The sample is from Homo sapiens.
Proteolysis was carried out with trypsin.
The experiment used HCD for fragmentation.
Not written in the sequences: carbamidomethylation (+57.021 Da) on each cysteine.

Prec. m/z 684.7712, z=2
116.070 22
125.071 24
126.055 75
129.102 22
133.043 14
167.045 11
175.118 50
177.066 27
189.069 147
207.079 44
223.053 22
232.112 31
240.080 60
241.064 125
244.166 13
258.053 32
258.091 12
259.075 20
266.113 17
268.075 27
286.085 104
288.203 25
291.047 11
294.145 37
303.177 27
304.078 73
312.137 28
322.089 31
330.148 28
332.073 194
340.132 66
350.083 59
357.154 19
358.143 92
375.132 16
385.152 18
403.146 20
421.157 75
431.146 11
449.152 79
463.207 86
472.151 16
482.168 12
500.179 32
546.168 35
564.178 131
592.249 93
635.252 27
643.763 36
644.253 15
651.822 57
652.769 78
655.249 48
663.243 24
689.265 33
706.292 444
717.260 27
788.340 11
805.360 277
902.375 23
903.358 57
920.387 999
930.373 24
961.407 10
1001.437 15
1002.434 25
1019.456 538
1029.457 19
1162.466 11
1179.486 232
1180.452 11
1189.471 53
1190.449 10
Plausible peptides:
- (ac)-M(ox)CVDVNECQR	almost certain
Modified residues: acetylation on the N-terminus and oxidation on M1
Chemical formula: C51H85N17O21S3
Precursor error: +0.8 ppm
Taxon: Homo sapiens
Neutral mass: 1367.528 Da
Order not shown by the fragments: none
Interpreted peaks: 133.043 imm. C(cam) | 175.118 y1 | 286.085 b2-CH4SO | 303.177 y2 | 322.089 a2 | 332.073 b2-H2O | 350.083 b2 | 375.132 int CVD | 385.152 b3-CH4SO | 421.157 a3 | 449.152 b3 | 463.207 y3 | 500.179 b4-CH4SO | 546.168 b4-H2O | 564.178 b4 | 592.249 y4 | 635.252 a5 | 652.769 precursor-CH4SO 2+ | 663.243 b5 | 689.265 y5-NH3 | 706.292 y5 | 788.340 y6-NH3 | 805.360 y6 | 902.375 y7-H2O | 903.358 y7-NH3 | 920.387 y7 | 1001.437 y8-H2O | 1002.434 y8-NH3 | 1019.456 y8 | 1162.466 y9-NH3 | 1179.486 y9